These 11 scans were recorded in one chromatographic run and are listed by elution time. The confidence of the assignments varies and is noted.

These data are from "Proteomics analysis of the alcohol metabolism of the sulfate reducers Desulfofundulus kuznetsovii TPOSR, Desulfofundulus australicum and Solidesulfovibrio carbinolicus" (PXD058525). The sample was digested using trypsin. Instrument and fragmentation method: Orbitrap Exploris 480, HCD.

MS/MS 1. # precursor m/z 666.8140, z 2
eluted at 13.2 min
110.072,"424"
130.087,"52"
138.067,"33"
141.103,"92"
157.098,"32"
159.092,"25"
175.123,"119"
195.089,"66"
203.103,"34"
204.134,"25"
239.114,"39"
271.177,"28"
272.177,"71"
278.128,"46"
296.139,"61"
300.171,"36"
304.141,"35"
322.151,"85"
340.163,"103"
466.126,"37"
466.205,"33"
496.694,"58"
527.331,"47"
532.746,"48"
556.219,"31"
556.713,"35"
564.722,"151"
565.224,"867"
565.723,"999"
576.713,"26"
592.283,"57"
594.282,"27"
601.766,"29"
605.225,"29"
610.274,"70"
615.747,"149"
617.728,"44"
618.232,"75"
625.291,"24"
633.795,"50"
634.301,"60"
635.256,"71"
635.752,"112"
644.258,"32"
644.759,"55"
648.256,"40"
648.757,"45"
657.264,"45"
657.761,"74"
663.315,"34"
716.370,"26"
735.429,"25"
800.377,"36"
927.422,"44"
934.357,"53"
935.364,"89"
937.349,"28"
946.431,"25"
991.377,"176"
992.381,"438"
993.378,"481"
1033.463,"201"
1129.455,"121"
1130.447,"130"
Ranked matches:
#1 IWSDDGRPSDGK, 0.90
Peak annotations:
y2+ 204.134
y7+ 716.370
y9+ 946.431
y10+ 1033.463
y11++ 610.274
b2+ 300.171
b8+ 927.422
y1-NH3+ 130.087
y11-NH3++ 601.766
a2+ 272.177
W immonium 159.092

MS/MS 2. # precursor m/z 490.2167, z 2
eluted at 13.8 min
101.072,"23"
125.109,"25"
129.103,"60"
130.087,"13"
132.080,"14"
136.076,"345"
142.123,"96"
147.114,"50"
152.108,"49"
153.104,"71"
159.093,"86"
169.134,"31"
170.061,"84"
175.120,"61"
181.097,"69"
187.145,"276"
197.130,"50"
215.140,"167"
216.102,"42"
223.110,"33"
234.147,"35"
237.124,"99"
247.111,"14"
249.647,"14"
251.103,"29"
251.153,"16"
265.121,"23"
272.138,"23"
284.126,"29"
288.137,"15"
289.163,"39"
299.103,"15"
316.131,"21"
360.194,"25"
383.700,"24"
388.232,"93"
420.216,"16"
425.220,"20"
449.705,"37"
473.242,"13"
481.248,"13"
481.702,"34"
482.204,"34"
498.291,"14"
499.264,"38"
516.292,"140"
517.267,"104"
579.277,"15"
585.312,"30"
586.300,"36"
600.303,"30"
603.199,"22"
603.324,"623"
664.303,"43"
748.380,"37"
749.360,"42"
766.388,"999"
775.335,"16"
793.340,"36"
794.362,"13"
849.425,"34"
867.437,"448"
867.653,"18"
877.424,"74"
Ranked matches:
#1 WEM(+15.99)PGESK, 0.90
Peak annotations:
y1+ 147.114
y2+ 234.147
y4+ 420.216
y5+ 517.267
y6+ 664.303
y7+ 793.340
b2+ 316.131
y1-H2O+ 129.103
y1-NH3+ 130.087
y6-CH4SO+ 600.303
y7-H2O+ 775.335
a2+ 288.137
p-NH3++ 481.702
W immonium 159.093
p-NH3++ M+1 482.204

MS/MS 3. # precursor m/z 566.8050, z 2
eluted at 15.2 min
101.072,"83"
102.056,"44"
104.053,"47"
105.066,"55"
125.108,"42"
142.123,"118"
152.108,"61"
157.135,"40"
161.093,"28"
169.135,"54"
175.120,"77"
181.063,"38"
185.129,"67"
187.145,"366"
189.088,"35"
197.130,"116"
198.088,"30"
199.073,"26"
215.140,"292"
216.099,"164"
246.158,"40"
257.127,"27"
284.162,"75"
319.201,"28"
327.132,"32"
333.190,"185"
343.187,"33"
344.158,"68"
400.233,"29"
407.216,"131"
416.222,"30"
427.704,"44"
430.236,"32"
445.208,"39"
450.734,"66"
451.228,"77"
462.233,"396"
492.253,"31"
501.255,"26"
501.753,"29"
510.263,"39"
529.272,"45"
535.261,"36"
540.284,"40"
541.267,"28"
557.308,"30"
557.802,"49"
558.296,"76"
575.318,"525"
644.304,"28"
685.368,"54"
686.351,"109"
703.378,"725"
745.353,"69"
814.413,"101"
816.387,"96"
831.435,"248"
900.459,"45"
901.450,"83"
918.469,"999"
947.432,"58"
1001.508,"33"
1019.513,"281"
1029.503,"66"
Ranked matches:
#1 LTSQQIESAR, 0.99
Peak annotations:
y1+ 175.120
y2+ 246.158
y3+ 333.190
y4+ 462.233
y5+ 575.318
y6+ 703.378
y7+ 831.435
y7++ 416.222
y8+ 918.469
y9+ 1019.513
y9++ 510.263
b2+ 215.140
b4+ 430.236
b5+ 558.296
y4-NH3+ 445.208
y5-H2O+ 557.308
y6-H2O+ 685.368
y6-NH3+ 686.351
y6-H2O++ 343.187
y7-NH3+ 814.413
y7-H2O++ 407.216
y8-H2O+ 900.459
y8-NH3+ 901.450
y8-H2O++ 450.734
y8-NH3++ 451.228
y9-H2O+ 1001.508
y9-H2O++ 501.255
y9-NH3++ 501.753
b2-H2O+ 197.130
b3-H2O+ 284.162
b5-H2O+ 540.284
b5-NH3+ 541.267
a2+ 187.145
p-H2O++ 557.802
internal TS-CO 161.093
internal TS 189.088
internal SQ-H2O 198.088
internal SQ 216.099
internal QQ 257.127
internal SQQ 344.158
Q immonium 101.072
E immonium 102.056
Looks chimeric with: LAMATDEPQR [z=2] - b2+ 185.129, y3+ 400.233, y4+ 529.272, y5+ 644.304, y6+ 745.353, y7+ 816.387, y8+ 947.432

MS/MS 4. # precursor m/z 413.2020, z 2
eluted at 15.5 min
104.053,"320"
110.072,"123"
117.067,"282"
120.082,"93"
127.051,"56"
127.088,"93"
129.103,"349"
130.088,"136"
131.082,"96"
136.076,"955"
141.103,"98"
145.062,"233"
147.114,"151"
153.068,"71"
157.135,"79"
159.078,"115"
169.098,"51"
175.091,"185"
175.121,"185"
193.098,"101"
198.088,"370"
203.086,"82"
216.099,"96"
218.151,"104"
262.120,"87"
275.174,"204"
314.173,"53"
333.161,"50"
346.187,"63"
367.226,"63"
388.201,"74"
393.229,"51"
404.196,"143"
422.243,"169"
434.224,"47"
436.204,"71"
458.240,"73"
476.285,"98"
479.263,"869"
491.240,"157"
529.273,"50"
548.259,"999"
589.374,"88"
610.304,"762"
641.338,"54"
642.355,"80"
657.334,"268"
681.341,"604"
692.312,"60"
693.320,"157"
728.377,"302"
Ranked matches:
#1 GSAMGFGAK, 0.99
Peak annotations:
y1+ 147.114
y2+ 218.151
y3+ 275.174
y4+ 422.243
y5+ 479.263
y6+ 610.304
y7+ 681.341
b2+ 145.062
b3+ 216.099
y1-H2O+ 129.103
y1-NH3+ 130.088
b2-H2O+ 127.051
b3-H2O+ 198.088
a2+ 117.067
p-H2O++ 404.196
internal SA-CO 131.082
internal SA 159.078
internal AM-CO 175.091
internal AM 203.086
internal GFG 262.120
M immonium 104.053
F immonium 120.082

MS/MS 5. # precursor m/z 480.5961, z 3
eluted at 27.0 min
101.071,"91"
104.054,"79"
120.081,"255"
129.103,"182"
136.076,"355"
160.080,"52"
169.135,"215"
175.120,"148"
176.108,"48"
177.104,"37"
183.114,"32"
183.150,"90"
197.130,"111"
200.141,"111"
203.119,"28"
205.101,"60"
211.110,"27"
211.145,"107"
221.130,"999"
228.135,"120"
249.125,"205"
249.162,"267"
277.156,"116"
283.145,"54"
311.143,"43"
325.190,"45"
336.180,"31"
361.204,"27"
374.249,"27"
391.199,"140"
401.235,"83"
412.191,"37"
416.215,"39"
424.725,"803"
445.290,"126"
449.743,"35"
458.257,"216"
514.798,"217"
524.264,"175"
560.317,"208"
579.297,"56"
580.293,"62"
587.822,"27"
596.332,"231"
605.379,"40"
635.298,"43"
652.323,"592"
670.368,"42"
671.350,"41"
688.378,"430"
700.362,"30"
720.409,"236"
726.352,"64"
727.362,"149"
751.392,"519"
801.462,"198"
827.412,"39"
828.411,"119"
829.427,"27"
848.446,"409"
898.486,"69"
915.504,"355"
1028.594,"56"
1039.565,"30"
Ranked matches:
#1 TFYLNIQDAAKR, 0.99
Peak annotations:
y1+ 175.120
y3+ 374.249
y4+ 445.290
y5+ 560.317
y6+ 688.378
y7+ 801.462
y7++ 401.235
y8+ 915.504
y8++ 458.257
y9+ 1028.594
y9++ 514.798
y10++ 596.332
b2+ 249.125
b3+ 412.191
y6-H2O+ 670.368
y6-NH3+ 671.350
y6-NH3++ 336.180
y8-NH3+ 898.486
y8-NH3++ 449.743
y10-NH3++ 587.822
a2+ 221.130
internal AK 200.141
internal LN 228.135
internal YL-CO 249.162
internal YL 277.156
internal FY-CO 283.145
internal FY 311.143
internal YLN 391.199
Q immonium 101.071
F immonium 120.081
Y immonium 136.076

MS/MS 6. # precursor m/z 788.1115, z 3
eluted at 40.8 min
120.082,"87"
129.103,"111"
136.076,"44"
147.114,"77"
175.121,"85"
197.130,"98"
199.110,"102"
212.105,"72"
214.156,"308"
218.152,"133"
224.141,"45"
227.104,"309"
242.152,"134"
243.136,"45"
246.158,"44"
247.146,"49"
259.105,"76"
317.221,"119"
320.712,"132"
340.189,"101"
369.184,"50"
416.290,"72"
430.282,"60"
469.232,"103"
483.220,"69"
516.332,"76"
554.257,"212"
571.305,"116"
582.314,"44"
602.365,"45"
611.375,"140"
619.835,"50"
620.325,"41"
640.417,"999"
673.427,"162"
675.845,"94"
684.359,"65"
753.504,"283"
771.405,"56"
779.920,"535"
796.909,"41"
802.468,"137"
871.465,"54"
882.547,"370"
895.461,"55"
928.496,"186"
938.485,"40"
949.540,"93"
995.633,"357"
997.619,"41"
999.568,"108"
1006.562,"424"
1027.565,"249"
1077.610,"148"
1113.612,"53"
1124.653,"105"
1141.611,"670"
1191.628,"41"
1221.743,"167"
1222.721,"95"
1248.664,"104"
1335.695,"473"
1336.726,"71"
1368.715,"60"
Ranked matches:
#1 VFLRPEEGVNPELELPLALAR, 0.99
Peak annotations:
y1+ 175.121
y2+ 246.158
y4+ 430.282
y6+ 640.417
y6++ 320.712
y7+ 753.504
y8+ 882.547
y9+ 995.633
y11+ 1221.743
y11++ 611.375
b2+ 247.146
b4+ 516.332
b7+ 871.465
b8+ 928.496
b9+ 1027.565
b10+ 1141.611
b10++ 571.305
b11++ 619.835
b12++ 684.359
y11-H2O++ 602.365
b12-NH3++ 675.845
b14-NH3++ 796.909
a9+ 999.568
a10+ 1113.612
internal PE-CO 199.110
internal NP 212.105
internal PE 227.104
internal EL 243.136
internal PEL 340.189
internal PELE 469.232
internal PELEL 582.314
F immonium 120.082
Looks chimeric with: QISGNAGFEGSIVVAK [z=2] - y1+ 147.114, y2+ 218.152, b2+ 242.152, y3+ 317.221, y4+ 416.290, y7+ 673.427, y8+ 802.468, y9+ 949.540, y10+ 1006.562, y13+ 1248.664, y14+ 1335.695

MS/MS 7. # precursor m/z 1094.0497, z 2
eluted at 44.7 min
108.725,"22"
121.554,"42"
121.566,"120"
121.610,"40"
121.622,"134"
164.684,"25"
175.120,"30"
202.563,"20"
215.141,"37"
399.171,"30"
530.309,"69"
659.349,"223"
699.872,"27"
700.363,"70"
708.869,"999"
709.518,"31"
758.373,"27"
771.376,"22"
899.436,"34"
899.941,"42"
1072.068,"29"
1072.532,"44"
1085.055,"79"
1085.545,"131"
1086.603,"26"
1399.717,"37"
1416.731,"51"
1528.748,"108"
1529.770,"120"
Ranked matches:
#1 SALTPWDPFRELDELQNR, 0.60
Peak annotations:
y1+ 175.120
y4+ 530.309
y5+ 659.349
y11+ 1416.731
y11++ 708.869
b7+ 771.376
b13+ 1528.748
y11-NH3+ 1399.717
y11-H2O++ 699.872
y11-NH3++ 700.363
y14-NH3++ 899.436
p-H2O++ 1085.055
p-NH3++ 1085.545
internal LT 215.141
internal PWD 399.171
y14-NH3++ M+1 899.941

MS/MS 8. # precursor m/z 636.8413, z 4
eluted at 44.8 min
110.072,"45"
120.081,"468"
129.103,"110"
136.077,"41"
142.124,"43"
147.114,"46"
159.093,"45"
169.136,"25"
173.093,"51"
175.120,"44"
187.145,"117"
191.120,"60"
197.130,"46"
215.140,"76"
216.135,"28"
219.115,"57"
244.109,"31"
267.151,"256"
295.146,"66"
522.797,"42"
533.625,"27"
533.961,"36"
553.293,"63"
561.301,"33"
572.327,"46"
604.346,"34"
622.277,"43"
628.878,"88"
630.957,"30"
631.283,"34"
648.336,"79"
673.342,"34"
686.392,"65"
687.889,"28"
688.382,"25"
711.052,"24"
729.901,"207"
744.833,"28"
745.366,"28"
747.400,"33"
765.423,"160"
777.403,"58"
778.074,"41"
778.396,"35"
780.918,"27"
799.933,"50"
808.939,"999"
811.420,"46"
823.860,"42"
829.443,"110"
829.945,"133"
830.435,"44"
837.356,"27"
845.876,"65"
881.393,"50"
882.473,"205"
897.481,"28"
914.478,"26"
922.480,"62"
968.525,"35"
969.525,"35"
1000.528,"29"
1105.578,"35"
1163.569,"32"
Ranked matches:
#1 LTAEASKWPADGLVHAYETLLMK, 0.90
Peak annotations:
y1+ 147.114
y7+ 897.481
y8+ 968.525
y9+ 1105.578
y9++ 553.293
y12++ 687.889
y14++ 780.918
y15++ 829.443
y16++ 922.480
y21+++ 777.403
b2+ 215.140
y1-H2O+ 129.103
b2-H2O+ 197.130
a2+ 187.145
H immonium 110.072
Y immonium 136.077
W immonium 159.093
y15++ M+1 829.945
y8+ M+1 969.525

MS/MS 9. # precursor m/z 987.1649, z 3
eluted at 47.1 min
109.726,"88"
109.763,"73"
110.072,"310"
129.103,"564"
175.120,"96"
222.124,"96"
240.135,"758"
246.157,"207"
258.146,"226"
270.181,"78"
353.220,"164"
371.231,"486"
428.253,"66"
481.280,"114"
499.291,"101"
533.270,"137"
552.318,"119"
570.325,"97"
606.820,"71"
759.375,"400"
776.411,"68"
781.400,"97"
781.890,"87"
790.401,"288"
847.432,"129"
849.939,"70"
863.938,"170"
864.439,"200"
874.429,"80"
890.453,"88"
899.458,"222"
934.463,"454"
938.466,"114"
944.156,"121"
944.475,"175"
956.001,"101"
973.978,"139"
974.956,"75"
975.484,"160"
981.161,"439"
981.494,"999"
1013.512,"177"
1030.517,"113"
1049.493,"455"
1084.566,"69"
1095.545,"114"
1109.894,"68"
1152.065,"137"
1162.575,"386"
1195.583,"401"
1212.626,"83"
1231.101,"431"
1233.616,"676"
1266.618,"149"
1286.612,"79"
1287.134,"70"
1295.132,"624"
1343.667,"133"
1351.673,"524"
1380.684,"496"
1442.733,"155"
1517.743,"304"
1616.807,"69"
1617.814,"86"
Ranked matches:
#1 EKLGAASNELAQMVHFALDSSNLSAEAR, 0.99
Peak annotations:
y1+ 175.120
y2+ 246.157
y5+ 533.270
y8+ 847.432
y9+ 934.463
y10+ 1049.493
y11+ 1162.575
y12+ 1233.616
y13+ 1380.684
y14+ 1517.743
y14++ 759.375
y15+ 1616.807
y16++ 874.429
y17++ 938.466
y18++ 973.978
y19++ 1030.517
y21++ 1152.065
y22++ 1195.583
y23++ 1231.101
y24++ 1266.618
y25++ 1295.132
y26++ 1351.673
b2+ 258.146
b3+ 371.231
b4+ 428.253
b5+ 499.291
b6+ 570.325
b11+ 1084.566
b12+ 1212.626
b12++ 606.820
b13+ 1343.667
b14+ 1442.733
b15++ 790.401
b16++ 863.938
b17++ 899.458
b18++ 956.001
b19++ 1013.512
y25-NH3++ 1286.612
b2-H2O+ 240.135
b3-H2O+ 353.220
b5-H2O+ 481.280
b6-H2O+ 552.318
b15-H2O++ 781.400
b15-NH3++ 781.890
b17-H2O++ 890.453
p-H2O+++ 981.161
p-NH3+++ 981.494
H immonium 110.072
b16++ M+1 864.439
y15+ M+1 1617.814

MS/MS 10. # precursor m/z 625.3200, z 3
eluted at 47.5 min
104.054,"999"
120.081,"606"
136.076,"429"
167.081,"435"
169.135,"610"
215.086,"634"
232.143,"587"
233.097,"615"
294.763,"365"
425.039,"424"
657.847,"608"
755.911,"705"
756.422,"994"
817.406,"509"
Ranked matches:
#1 MTMPVALEALHSFVDGR, 0.90
Peak annotations:
y2+ 232.143
y7+ 817.406
y12++ 657.847
y14++ 755.911
b2+ 233.097
b2-H2O+ 215.086
M immonium 104.054
F immonium 120.081

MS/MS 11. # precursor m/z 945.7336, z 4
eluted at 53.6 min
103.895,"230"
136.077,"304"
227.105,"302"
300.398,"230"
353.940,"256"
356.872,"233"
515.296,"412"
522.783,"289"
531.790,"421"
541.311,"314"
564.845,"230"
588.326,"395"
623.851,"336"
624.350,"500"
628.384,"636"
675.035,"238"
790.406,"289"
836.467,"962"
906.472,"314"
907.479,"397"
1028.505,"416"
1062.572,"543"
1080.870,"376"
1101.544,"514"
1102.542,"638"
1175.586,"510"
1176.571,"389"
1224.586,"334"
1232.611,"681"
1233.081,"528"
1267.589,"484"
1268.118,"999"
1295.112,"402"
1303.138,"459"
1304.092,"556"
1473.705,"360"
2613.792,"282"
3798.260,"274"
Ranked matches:
#1 LRPSSPPTPEIAANFFENLFRNPDYYDLSPVGR, 0.90
Peak annotations:
y5+ 515.296
y6+ 628.384
y8+ 906.472
y18++ 1101.544
y21++ 1267.589
y22++ 1303.138
b5+ 541.311
b8+ 836.467
b10+ 1062.572
b10++ 531.790
b11++ 588.326
b12++ 623.851
b10-H2O++ 522.783
Y immonium 136.077
b12++ M+1 624.350